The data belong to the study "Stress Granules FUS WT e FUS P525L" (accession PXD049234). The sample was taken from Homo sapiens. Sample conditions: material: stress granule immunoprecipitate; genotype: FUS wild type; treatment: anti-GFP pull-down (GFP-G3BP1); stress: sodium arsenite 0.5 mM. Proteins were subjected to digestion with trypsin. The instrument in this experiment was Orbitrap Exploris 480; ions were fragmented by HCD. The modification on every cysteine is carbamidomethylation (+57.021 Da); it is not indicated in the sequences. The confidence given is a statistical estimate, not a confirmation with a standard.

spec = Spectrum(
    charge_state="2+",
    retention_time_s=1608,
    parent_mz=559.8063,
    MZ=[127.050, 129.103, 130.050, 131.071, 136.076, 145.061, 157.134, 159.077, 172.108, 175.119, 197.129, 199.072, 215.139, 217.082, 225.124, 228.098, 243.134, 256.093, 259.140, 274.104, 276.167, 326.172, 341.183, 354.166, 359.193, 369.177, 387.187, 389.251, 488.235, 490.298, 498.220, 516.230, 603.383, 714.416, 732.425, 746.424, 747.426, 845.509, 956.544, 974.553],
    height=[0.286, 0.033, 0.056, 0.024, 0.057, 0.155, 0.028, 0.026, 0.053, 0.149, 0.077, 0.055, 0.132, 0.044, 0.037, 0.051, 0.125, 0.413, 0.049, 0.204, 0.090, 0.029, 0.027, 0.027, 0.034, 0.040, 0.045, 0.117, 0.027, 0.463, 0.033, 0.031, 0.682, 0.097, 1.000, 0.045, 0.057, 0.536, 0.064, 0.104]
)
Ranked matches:
  GSELEITLTR, firm, 99%
Mass error: +0.1 ppm; Share of listed intensity explained: 91%; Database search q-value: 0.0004; Measured neutral mass: 1117.598 Da; Order taken from the database: G1-S2
Fragment assignments: {"175.119": "y1", "276.167": "y2", "389.251": "y3", "490.298": "y4", "603.383": "y5", "732.425": "y6", "845.509": "y7", "974.553": "y8", "145.061": "b2", "274.104": "b3", "387.187": "b4", "516.230": "b5", "259.140": "y2-NH3", "714.416": "y6-H2O", "956.544": "y8-H2O", "127.050": "b2-H2O", "256.093": "b3-H2O", "369.177": "b4-H2O", "498.220": "b5-H2O", "359.193": "a4", "488.235": "a5", "197.129": "int IT-H2O", "199.072": "int SE-H2O", "215.139": "int IT", "217.082": "int SE", "225.124": "int EL-H2O", "243.134": "int EL"}